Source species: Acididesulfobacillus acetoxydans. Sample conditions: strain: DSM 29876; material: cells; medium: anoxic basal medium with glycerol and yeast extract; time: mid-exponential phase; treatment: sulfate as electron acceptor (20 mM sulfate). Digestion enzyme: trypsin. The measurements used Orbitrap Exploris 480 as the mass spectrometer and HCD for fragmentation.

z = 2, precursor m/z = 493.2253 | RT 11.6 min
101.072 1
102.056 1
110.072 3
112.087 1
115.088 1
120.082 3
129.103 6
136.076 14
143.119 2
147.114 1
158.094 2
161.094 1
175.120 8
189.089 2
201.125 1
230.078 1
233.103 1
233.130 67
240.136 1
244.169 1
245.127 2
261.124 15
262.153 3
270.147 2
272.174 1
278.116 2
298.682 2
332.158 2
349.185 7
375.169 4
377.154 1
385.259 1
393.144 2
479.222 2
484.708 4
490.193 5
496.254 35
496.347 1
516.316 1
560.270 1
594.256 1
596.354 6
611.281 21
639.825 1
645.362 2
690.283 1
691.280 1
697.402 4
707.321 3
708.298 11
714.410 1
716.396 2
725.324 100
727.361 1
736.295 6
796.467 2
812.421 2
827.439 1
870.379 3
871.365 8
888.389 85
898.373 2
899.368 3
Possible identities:
- PYNDFSSR (confidence 0.99)
Mods: none; Elemental formula: C43H60N12O15; Theoretical neutral mass: 984.4301 Da; Precursor mass error: +6.0 ppm; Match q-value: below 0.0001; Taxon: Acididesulfobacillus acetoxydans; Measured neutral mass: 984.436 Da; Order taken from the database: none
Annotated peaks:
725.324,y6
888.389,y7
233.130,a2
496.254,y4
611.281,y5
261.124,b2
136.076,Imm-Y
708.298,y6-NH3
871.365,y7-NH3
175.120,y1
349.185,y3
490.193,b4
375.169,b3
484.708,p-NH3(2+)
707.321,y6-H2O
262.153,y2
120.082,Imm-F
870.379,y7-H2O
332.158,y3-NH3
393.144,internal YND
158.094,y1-NH3
278.116,internal YN
245.127,y2-NH3
479.222,y4-NH3
112.087,Imm-R-NH3
230.078,internal ND
594.256,y5-NH3